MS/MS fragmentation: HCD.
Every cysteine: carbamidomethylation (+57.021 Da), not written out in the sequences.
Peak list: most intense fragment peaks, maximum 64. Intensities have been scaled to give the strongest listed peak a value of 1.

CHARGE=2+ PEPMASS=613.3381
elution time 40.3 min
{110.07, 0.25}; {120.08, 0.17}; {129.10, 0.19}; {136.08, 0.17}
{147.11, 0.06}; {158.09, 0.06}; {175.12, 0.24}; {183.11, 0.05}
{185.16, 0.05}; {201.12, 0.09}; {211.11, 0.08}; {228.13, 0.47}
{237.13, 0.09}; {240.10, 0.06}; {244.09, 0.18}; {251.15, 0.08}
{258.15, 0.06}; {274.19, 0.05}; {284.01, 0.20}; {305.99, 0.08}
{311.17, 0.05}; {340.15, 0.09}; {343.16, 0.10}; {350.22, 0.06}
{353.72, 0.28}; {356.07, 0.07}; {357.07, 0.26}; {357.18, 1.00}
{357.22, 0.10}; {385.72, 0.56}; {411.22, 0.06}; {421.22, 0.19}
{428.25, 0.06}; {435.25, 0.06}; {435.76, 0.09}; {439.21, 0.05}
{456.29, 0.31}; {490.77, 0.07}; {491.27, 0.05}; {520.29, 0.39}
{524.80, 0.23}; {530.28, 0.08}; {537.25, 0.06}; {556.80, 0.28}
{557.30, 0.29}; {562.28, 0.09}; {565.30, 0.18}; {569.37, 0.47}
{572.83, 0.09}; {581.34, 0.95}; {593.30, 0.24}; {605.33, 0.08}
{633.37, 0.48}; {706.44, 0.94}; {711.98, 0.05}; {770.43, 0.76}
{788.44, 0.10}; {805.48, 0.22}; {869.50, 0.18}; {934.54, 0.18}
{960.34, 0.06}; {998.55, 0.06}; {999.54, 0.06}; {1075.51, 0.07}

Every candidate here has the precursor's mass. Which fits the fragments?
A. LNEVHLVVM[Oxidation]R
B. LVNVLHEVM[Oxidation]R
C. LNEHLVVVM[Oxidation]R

Choice A (LNEVHLVVM[Oxidation]R). Counting the matched b and y ions gives 12 for A, 3 for B and 9 for C.

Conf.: very strong
Explained peaks:
ion	m/z
H immonium	110.07
y1-17	158.09
y1	175.12
b2-17	211.11
b2	228.13
internal VH	237.13
internal NE	244.09
internal HL	251.15
y2-64	258.15
b3-17	340.15
internal NEV	343.16
internal VHL	350.22
y6-64(2+)	353.72
b3	357.18
y6(2+)	385.72
y3	421.22
y7(2+)	435.25
y4-64	456.29
y8-18(2+)	490.77
y4	520.29
y9-64(2+)	524.80
y9(2+)	556.80
y9(2+) iso1	557.30
a5	565.30
y5-64	569.37
precursor-64(2+)	581.34
b5	593.30
y5	633.37
y6-64	706.44
y6	770.43
y7	869.50
y8-64	934.54